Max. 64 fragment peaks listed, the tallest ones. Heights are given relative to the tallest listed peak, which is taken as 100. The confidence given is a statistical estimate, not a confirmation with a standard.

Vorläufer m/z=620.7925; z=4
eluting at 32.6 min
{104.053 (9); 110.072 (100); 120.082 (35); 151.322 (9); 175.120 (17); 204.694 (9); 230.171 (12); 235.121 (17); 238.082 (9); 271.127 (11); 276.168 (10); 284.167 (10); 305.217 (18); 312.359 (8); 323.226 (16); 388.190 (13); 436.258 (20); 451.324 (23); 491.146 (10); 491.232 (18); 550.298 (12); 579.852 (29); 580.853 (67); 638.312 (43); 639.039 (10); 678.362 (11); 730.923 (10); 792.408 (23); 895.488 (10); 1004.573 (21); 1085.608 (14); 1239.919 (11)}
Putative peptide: [+304.2071]-MNQNFPHGGAMDTHFANMR
How sure: strong, 90%
Other possibilities: -
Formula: C99[13C]7H159N31[15N]2O30S3
Mass error: +5.7 ppm
Matched intensity: 50%
Cleavages seen: 7 of 18
Protein match: Small G protein signaling modulator 1 (Sgsm1, Q8BPQ7)
Protein positions: 954-972
Taxon: Mus musculus
Neutral mass: 2479.141 Da
Order not fixed by the main ion series: F5-T13, F15-M18
Fragment matches:
{104.053 (9) immonium M; 110.072 (100) immonium H; 120.082 (35) immonium F; 151.322 (9) none; 175.120 (17) y_1+; 204.694 (9) none; 230.171 (12) none; 235.121 (17) int(PH); 238.082 (9) none; 271.127 (11) none; 276.168 (10) none; 284.167 (10) none; 305.217 (18) whole tag; 312.359 (8) none; 323.226 (16) none; 388.190 (13) y_6++; 436.258 (20) b_1+; 451.324 (23) none; 491.146 (10) none; 491.232 (18) none; 550.298 (12) b_2+; 579.852 (29) none; 580.853 (67) none; 638.312 (43) y_5+; 639.039 (10) none; 678.362 (11) b_3+; 730.923 (10) none; 792.408 (23) b_4+; 895.488 (10) none; 1004.573 (21) none; 1085.608 (14) none; 1239.919 (11) none}

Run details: The origin of the sample is Mus musculus. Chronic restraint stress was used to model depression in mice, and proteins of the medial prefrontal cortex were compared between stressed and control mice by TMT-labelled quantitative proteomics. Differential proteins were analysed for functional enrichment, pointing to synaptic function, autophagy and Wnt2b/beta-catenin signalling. The sample: material: medial prefrontal cortex. Digestion of the proteins employed trypsin. The data come from Orbitrap Fusion Lumos.